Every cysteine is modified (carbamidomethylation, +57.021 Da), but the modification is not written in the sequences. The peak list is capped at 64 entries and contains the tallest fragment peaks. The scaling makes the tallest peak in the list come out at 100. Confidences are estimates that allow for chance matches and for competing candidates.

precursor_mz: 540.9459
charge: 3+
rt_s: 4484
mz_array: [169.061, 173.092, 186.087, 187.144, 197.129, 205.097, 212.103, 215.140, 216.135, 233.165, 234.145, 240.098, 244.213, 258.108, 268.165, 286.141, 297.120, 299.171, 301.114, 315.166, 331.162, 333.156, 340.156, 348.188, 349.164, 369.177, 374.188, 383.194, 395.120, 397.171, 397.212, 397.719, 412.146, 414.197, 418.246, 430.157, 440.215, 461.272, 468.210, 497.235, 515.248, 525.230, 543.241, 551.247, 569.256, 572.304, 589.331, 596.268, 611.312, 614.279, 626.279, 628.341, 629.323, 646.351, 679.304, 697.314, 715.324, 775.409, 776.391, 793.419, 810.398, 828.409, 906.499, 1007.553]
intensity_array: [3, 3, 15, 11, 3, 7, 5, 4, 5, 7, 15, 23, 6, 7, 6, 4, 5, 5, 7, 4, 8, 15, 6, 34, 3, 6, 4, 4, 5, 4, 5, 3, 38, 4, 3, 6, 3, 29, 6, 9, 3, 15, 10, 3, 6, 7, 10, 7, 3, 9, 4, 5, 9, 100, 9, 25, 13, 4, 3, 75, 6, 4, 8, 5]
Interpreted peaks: 234.145 y2, 348.188 y3, 461.272 y4, 589.331 y5, 646.351 y6, 793.419 y7, 397.212 y7++, 906.499 y8, 1007.553 y9, 258.108 b2, 430.157 b4, 543.241 b5, 614.279 b6, 715.324 b7, 828.409 b8, 216.135 y2-H2O, 331.162 y3-NH3, 572.304 y5-NH3, 628.341 y6-H2O, 629.323 y6-NH3, 315.166 y6-NH3++, 775.409 y7-H2O, 776.391 y7-NH3, 240.098 b2-H2O, 297.120 b3-H2O, 412.146 b4-H2O, 525.230 b5-H2O, 596.268 b6-H2O, 697.314 b7-H2O, 810.398 b8-H2O, 515.248 a5, 173.092 internal AT, 186.087 internal QG, 187.144 internal TL-CO, 197.129 internal TL-H2O, 205.097 internal FG, 215.140 internal TL, 286.141 internal GDL, 299.171 internal GQI, 301.114 internal QGD, 333.156 internal FGQ, 414.197 internal QGDL
What it could be: {"EQGDLATLFGQINSK": "99%"}
Precursor mass error: +0.2 ppm | Intensity explained: 84% | Backbone bonds with an ion: 11 of 14 | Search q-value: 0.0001 | Species: Entamoeba histolytica | Precursor neutral mass: 1619.816 Da

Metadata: Organism of origin: Entamoeba histolytica HM-1:IMSS. Experimental condition: strain: HM-1:IMSS; material: trophozoites; genotype: empty vector (pEhEx-HA mock); treatment: DSP crosslinking; medium: BIS medium; extract: anti-HA co-immunoprecipitation eluate. Protein cleavage by trypsin. Recorded on Orbitrap Fusion Lumos.